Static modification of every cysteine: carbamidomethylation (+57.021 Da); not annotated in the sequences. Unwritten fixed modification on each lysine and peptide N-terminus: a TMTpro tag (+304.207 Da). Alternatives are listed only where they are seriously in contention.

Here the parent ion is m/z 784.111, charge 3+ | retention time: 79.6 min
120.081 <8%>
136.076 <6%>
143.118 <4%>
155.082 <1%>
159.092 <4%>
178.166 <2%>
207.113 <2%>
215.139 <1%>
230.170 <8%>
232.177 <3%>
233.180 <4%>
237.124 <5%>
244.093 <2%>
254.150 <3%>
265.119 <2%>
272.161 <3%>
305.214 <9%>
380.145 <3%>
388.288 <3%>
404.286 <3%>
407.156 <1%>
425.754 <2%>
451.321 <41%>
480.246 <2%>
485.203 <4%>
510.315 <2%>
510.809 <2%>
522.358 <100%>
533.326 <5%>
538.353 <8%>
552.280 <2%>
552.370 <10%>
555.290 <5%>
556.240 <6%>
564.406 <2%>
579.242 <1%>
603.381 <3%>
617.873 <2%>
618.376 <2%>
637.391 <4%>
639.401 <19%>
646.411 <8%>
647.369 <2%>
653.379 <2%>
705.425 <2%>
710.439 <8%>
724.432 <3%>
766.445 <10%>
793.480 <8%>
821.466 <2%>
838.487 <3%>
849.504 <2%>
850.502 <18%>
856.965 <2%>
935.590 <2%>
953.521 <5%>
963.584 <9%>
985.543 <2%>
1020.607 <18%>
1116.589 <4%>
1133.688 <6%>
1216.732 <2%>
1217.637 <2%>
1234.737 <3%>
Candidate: VELFGLGITYDQASTK
ID confidence: 99%
Modified residues: only the fixed ones
Formula: C95[13C]14H174N20[15N]4O32
Observed mass: 2349.311 Da
Assignments:
120.081 Imm-F
136.076 Imm-Y
215.139 int. IT
237.124 int. TY-CO
244.093 int. DQ
254.150 int. GIT-H2O
265.119 int. TY
272.161 int. GIT
305.214 cleaved tag
380.145 int. TYD
404.286 b1
407.156 int. YDQ
451.321 y1
533.326 b2
552.370 y2
639.401 y3
646.411 b3
710.439 y4
793.480 b4
821.466 y5-NH3
850.502 b5
935.590 a6
953.521 y6
963.584 b6
1020.607 b7
1116.589 y7
1133.688 b8
1216.732 b9-H2O
1217.637 y8
1234.737 b9

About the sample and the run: The material is from Mus musculus. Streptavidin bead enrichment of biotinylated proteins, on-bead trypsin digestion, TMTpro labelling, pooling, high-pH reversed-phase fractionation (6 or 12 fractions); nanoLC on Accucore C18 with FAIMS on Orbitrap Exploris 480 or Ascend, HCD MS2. Conditions of this sample: extract: streptavidin-enriched biotinylated proteins; fraction: fraction 8. The proteins were cleaved with trypsin. Fragmentation: HCD.